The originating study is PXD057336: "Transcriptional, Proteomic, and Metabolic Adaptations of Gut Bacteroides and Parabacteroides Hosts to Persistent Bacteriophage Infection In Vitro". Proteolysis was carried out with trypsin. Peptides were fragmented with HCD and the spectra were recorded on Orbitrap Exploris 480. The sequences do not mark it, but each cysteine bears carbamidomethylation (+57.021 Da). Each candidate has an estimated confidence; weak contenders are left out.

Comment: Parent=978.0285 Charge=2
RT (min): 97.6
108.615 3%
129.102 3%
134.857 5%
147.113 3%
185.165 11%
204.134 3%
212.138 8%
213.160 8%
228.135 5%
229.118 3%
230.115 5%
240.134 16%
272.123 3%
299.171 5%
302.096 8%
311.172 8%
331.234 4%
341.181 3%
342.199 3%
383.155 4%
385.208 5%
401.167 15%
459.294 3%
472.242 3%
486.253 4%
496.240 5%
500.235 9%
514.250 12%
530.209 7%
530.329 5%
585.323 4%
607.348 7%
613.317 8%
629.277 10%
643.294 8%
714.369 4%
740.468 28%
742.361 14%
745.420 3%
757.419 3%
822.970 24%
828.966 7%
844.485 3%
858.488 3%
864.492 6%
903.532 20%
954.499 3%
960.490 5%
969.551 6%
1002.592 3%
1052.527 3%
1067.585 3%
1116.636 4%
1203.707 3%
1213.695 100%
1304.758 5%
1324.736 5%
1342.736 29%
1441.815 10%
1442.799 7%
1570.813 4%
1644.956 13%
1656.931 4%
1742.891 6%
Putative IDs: {"IVGDEVEPNVYPIAQALK": "99%"}
Formula: C89H143N21O28
Calculated mass: 1954.0411 Da
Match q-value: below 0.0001
Observed mass: 1954.042 Da
Order not fixed by the main ion series: I1-V2, G3-D4, P12-I13, A16-L17
Assignments: 147.113 (y1), 331.234 (y3), 459.294 (y4), 530.329 (y5), 740.468 (y7), 903.532 (y8), 1002.592 (y9), 1116.636 (y10), 1213.695 (y11), 607.348 (y11++), 1342.736 (y12), 1441.815 (y13), 1742.891 (y16), 213.160 (b2), 385.208 (b4), 514.250 (b5), 613.317 (b6), 742.361 (b7), 1052.527 (b10), 129.102 (y1-H2O), 1324.736 (y12-H2O), 496.240 (b5-H2O), 185.165 (a2), 486.253 (a5), 585.323 (a6), 714.369 (a7), 229.118 (EV internal), 272.123 (VGD internal), 302.096 (GDE internal), 311.172 (PNV internal), 401.167 (VGDE internal)